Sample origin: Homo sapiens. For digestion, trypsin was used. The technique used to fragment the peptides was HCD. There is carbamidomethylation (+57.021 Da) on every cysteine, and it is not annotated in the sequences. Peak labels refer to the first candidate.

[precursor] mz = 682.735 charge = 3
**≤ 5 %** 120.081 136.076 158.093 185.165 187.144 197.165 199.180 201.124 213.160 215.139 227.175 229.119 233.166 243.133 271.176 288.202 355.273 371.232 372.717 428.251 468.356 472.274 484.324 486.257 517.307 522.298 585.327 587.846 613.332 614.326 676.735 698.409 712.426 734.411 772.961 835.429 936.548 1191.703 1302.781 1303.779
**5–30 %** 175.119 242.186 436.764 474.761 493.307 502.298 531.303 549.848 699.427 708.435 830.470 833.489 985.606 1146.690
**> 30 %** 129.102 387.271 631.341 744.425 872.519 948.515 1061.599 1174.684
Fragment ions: y1 at 175.12 | y2 at 288.20 | y3 at 387.27 | y4 at 502.30 | y5 at 631.34 | y6 at 744.43 | y6^2 at 372.72 | y7 at 872.52 | y7^2 at 436.76 | y8 at 985.61 | y8^2 at 493.31 | y9^2 at 549.85 | b2 at 215.14 | b4 at 484.32 | b7 at 833.49 | b8 at 948.52 | b8^2 at 474.76 | b9 at 1061.60 | b9^2 at 531.30 | b10 at 1174.68 | b10^2 at 587.85 | b11 at 1302.78 | b12^2 at 708.44 | b13^2 at 772.96 | b14^2 at 830.47 | b16^2 at 936.55 | y1-17 at 158.09 | y2-17 at 271.18 | y5-18 at 613.33 | y7-17^2 at 428.25 | b9-18^2 at 522.30 | b12-18^2 at 699.43 | a2 at 187.14 | a10 at 1146.69 | p-18^3 at 676.74 | int. VL-28 at 185.17 | int. LL-28 at 199.18 | int. DL-28 at 201.12 | int. VL at 213.16 | int. LL at 227.18 | int. DL at 229.12 | int. LK at 242.19 | int. LE at 243.13 | int. LLK at 355.27 | int. LLKL at 468.36 | int. KLED at 486.26 | Imm-Y at 136.08 | b11 isotope at 1303.78
Top candidate: ITLRSYVDLLKLEDVLR
Confidence in the match: confident
Other candidates: none
Formula: C93H160N24O27
Calculated monoisotopic mass: 2045.1885 Da
Bonds covered: 12 of 16
Protein: N-alpha-acetyltransferase 15, NatA auxiliary subunit (NAA15, Q9BXJ9)
Position in protein: 533-549
Taxon: Homo sapiens